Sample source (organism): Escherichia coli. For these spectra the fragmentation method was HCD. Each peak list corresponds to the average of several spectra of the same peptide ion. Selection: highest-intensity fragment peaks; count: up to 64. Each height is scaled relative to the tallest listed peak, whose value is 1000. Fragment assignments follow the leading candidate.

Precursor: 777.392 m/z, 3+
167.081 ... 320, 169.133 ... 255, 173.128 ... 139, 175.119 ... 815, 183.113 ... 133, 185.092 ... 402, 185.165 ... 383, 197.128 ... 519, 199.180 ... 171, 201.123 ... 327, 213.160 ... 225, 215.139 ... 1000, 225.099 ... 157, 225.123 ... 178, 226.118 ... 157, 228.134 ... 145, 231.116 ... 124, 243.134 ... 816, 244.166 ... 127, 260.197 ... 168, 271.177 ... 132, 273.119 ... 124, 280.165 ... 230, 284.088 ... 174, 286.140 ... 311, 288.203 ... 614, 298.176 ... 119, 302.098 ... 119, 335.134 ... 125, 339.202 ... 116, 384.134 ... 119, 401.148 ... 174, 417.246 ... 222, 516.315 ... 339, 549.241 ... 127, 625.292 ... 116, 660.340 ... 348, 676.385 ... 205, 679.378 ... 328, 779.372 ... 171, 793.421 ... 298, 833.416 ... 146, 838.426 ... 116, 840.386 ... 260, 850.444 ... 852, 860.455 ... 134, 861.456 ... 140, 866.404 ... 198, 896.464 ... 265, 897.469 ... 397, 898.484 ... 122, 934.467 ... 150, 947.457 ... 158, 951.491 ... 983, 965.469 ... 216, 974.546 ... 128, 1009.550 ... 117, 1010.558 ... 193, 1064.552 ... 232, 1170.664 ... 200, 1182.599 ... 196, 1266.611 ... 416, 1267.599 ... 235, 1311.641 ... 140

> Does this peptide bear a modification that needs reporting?
None to report.

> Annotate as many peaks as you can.
y(1) at 175.119 | y(2) at 288.203 | y(3) at 417.246 | y(4) at 516.315 | y(5) at 679.378 | y(6) at 793.421 | y(7) at 850.444 | y(8) at 951.491 | b(3) at 286.140 | b(7) at 779.372 | b(8) at 866.404 | b(9) at 965.469 | y(2)-NH3 at 271.177 | y(7)-NH3 at 833.416 | y(8)-NH3 at 934.467 | b(9)-H2O at 947.457 | int TGN at 273.119 | int GNY at 335.134

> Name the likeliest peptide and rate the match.
* GDIINEHSVVSDITGNYVEIR, probability 0.99

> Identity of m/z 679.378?
What appears at m/z 679.378 is y(5), namely the last 5 residues (YVEIR), charge 1+.

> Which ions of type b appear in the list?
b3, b7, b8 and b9.

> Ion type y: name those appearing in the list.
y1, y2, y3, y4, y5, y6, y7 and y8.